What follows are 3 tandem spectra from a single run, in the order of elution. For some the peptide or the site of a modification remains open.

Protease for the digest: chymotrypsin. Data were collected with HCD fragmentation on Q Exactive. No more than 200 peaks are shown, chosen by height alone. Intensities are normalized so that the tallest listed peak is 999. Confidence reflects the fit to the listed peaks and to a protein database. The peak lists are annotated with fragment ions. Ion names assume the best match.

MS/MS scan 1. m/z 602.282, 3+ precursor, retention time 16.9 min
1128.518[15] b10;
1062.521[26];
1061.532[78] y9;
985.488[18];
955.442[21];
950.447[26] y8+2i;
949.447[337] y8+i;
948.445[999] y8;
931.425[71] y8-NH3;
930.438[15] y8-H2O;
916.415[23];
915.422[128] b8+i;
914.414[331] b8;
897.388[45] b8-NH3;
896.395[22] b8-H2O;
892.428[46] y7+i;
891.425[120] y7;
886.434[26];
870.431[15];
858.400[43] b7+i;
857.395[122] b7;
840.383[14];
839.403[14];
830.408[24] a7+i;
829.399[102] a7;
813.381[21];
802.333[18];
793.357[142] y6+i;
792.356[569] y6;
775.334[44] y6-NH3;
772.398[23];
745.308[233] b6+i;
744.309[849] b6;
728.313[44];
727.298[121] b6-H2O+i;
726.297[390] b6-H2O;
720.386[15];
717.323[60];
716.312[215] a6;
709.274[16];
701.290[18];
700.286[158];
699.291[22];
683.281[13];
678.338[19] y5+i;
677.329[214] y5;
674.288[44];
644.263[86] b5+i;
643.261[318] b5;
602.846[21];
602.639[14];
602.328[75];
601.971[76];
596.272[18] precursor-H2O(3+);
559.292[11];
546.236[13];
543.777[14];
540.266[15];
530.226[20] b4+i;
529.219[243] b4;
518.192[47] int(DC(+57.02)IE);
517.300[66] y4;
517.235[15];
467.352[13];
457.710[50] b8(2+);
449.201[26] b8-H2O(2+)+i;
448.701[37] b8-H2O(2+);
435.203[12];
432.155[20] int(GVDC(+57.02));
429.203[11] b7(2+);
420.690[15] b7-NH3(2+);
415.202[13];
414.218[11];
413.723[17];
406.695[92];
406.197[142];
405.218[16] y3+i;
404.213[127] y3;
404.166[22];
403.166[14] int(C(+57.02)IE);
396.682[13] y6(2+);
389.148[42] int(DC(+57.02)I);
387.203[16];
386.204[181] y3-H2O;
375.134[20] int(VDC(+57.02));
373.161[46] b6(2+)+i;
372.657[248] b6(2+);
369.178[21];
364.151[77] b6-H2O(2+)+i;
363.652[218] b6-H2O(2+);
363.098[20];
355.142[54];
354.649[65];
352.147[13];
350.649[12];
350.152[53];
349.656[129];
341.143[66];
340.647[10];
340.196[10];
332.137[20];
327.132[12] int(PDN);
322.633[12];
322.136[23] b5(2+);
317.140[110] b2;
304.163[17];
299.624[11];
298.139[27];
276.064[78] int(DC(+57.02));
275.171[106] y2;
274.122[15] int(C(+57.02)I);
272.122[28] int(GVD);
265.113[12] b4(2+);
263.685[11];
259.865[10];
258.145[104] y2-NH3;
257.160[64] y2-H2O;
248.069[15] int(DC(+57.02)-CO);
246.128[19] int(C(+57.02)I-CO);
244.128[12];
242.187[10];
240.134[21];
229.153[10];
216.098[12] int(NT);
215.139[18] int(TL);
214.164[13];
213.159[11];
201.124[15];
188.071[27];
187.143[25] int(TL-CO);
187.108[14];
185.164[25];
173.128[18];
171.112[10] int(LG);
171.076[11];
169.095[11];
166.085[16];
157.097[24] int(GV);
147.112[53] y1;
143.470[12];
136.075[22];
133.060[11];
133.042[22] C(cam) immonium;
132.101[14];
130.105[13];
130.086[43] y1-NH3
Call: RC(+57.02)PDNTLGVDC(+57.02)IEQK
Match confidence: 99%
Modified residues: carbamidomethylation on C2 and carbamidomethylation on C11; Calculated monoisotopic mass: 1803.8244 Da; Bond coverage: 12 of 14

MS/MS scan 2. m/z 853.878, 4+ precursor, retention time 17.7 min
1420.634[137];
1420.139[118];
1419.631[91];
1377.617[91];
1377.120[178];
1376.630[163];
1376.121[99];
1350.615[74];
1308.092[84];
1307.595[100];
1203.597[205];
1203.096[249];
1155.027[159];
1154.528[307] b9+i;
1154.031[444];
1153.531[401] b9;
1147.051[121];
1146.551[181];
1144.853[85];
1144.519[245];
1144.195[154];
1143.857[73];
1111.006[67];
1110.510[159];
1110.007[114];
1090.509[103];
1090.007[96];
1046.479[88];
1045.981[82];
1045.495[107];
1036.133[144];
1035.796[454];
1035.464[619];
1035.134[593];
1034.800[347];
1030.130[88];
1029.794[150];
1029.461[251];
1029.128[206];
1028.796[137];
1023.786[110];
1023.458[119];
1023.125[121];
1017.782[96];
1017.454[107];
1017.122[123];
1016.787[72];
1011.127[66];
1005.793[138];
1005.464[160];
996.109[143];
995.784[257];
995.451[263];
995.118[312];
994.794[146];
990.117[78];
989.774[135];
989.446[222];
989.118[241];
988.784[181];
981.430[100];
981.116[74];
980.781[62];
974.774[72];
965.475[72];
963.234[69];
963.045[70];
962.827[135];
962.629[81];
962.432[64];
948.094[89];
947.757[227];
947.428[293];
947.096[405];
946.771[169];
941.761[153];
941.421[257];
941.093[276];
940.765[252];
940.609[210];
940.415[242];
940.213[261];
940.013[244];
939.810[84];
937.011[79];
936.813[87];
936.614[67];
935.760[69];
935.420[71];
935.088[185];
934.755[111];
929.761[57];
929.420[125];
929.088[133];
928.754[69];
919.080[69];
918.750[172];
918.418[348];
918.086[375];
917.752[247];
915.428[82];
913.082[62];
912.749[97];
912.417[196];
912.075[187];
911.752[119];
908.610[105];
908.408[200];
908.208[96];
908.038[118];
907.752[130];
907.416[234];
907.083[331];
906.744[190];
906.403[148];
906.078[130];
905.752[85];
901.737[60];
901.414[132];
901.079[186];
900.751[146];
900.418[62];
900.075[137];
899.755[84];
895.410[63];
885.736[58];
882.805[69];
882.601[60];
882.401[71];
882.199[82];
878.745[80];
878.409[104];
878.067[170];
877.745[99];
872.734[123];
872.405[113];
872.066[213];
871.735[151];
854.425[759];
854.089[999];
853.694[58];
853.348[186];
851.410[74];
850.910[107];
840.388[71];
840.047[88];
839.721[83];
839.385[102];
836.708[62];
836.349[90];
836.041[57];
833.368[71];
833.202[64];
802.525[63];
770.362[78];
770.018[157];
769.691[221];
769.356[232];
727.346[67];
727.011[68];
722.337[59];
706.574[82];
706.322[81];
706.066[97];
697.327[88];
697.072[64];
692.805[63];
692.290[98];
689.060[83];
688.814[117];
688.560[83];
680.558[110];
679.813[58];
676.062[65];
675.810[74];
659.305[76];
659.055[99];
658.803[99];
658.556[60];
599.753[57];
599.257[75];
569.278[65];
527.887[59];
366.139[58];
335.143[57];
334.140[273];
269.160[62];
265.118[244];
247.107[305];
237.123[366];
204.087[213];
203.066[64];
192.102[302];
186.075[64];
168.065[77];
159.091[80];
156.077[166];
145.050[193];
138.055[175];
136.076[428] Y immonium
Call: RGTYKC(+57.02)IC(+57.02)NSGYEVDSTGKN(+0.98)C(+57.02)VDINEC(+57.02)VL
Match confidence: 25%
Also possible: RGTYKC(+57.02)IC(+57.02)NSGYEVDSTGKNC(+57.02)VDIN(+0.98)EC(+57.02)VL (25%); RGTYKC(+57.02)IC(+57.02)N(+0.98)SGYEVDSTGKNC(+57.02)VDINEC(+57.02)VL (10%); something unlisted (40%)

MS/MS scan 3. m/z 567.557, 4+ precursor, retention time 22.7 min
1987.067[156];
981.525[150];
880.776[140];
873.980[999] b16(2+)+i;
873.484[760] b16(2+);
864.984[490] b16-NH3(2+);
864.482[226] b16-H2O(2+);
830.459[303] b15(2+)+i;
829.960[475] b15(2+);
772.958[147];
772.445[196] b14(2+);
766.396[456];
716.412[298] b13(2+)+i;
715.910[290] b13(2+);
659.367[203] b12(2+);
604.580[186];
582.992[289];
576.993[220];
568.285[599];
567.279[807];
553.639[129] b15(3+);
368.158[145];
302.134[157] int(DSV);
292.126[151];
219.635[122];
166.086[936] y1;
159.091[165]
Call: RLEKEVGTPHGIILDSVDAAF
Match confidence: 90%
Modified residues: none; Calculated monoisotopic mass: 2266.1957 Da; Bond coverage: 6 of 20